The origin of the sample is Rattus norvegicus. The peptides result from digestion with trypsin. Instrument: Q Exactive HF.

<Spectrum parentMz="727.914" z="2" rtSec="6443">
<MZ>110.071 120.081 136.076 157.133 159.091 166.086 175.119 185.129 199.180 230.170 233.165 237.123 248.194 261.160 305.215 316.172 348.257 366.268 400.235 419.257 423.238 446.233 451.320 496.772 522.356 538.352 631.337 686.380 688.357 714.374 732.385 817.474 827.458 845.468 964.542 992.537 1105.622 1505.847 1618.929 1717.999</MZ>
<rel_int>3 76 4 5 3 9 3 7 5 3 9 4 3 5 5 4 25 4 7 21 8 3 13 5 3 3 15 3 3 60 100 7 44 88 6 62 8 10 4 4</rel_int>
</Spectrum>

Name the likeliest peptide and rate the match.
(tmtpro)-NPDTIFILAF, probability 99%

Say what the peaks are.
120.08 [imm. F] | 157.13 [internal LA-CO] | 166.09 [y1] | 185.13 [internal LA] | 233.17 [internal IF-CO] | 237.12 [y2] | 261.16 [internal IF] | 305.22 [tag ion] | 419.26 [b1] | 631.34 [b3] | 714.37 [b4-H2O] | 732.39 [b4] | 817.47 [a5] | 827.46 [b5-H2O] | 845.47 [b5] | 964.54 [a6] | 992.54 [b6] | 1105.62 [b7]

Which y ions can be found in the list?
y1 and y2.